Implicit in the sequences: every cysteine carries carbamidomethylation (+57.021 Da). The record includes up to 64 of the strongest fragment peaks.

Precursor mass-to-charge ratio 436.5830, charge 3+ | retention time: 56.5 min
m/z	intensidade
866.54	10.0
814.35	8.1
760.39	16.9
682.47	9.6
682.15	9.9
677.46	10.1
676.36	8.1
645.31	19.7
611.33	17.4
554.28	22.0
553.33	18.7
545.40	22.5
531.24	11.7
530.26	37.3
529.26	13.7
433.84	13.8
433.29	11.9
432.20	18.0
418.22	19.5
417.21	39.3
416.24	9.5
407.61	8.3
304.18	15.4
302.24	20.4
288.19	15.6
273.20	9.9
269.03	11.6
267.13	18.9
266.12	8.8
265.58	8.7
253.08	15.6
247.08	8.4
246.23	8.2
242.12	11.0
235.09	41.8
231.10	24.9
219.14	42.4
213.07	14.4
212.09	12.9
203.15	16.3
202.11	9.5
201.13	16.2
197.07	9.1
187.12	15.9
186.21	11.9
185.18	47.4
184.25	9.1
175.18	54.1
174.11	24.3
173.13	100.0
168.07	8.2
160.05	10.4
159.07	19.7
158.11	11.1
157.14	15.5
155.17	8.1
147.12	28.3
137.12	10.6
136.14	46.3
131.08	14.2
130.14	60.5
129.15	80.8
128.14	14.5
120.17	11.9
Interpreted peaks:
y1+: 175.18
a2+: 185.18
y4+: 553.33
y2+: 288.19
y1-H2O+: 157.14
b2+: 213.07
y3+: 416.24
Peptide call: VLTEALQHQLR
Confidence: 80%
Alternatives: something else (confidence 20%)
Measured neutral mass: 1306.727 Da

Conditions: The sample was obtained from Prymnesium parvum. The sample: strain: 12B1; material: lyophilized cell pellet; extract: tryptic peptides (urea/SDS lysate). Digestion was done with trypsin. Instrument and fragmentation method: Orbitrap Fusion, HCD. Fragment masses are of low resolution, good to about 0.5 m/z.